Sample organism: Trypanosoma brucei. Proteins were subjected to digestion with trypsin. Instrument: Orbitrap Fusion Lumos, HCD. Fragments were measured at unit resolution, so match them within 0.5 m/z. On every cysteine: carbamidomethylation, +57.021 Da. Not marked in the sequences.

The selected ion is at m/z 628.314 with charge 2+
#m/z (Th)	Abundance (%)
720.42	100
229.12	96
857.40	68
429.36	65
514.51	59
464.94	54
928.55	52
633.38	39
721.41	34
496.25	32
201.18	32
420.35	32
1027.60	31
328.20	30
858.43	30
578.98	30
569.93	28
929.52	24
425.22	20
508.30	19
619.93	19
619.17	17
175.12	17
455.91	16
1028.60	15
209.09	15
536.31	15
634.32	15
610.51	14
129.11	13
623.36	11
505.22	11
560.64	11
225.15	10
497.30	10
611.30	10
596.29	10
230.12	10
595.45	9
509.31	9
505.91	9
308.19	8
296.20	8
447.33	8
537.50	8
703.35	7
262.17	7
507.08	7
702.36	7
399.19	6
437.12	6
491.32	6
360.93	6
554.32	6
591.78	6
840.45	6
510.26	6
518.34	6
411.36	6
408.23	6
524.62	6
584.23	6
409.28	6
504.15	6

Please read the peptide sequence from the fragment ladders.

Precursor m/z 628.314 at 2+ works out to 1254.613 Da neutral mass.

y series read C-terminus first; origin at water plus a proton (19.018):
y1 175.12: +156.10 = R
y2 262.17: +87.05 = S
y3 425.22: +163.05 = Y
y4 496.25: +71.03 = A
y5 633.38: +137.13 = H
y6 720.42: +87.04 = S
y7 857.40: +136.98 = H
y8 928.55: +71.15 = A
y9 1027.60: +99.05 = V
Last y ion to MH+: 228.02 = a gap consistent with D + L/I, or E + V, or M + P, or N + N

Starting from a proton (1.007), the b series reads from the N-terminus:
b2 229.12: +228.11 = a gap consistent with D + L/I, or E + V, or M + P, or N + N
b3 328.20: +99.08 = V
b4 399.19: +70.99 = A
b5 536.31: +137.12 = H
b6 623.36: +87.05 = S

From these steps alone: [228.11 Da]VAHSHAYSR.

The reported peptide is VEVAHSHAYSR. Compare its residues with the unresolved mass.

VE weighs 228.111, for the gap of 228.11.
Total: 1254.611 Da calculated, 1254.613 Da from the precursor.

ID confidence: 0.99
Fragment assignments: 175.12 is y1, 201.18 is a2, 229.12 is b2, 262.17 is y2, 308.19 is y5-H2O++, 328.20 is b3, 360.93 is y6++, 399.19 is b4, 408.23 is y3-NH3, 425.22 is y3, 429.36 is y7++, 455.91 is y8-H2O++, 464.94 is y8++, 496.25 is y4, 497.30 is y4 iso1, 505.22 is y9-H2O++, 508.30 is a5, 514.51 is y9++, 518.34 is b5-H2O, 536.31 is b5, 569.93 is y10-H2O++, 578.98 is y10++, 619.17 is prec-H2O++, 623.36 is b6, 633.38 is y5, 634.32 is y5 iso1, 702.36 is y6-H2O, 703.35 is y6-NH3, 720.42 is y6, 721.41 is y6 iso1, 840.45 is y7-NH3, 857.40 is y7, 858.43 is y7 iso1, 928.55 is y8, 929.52 is y8 iso1, 1027.60 is y9, 1028.60 is y9 iso1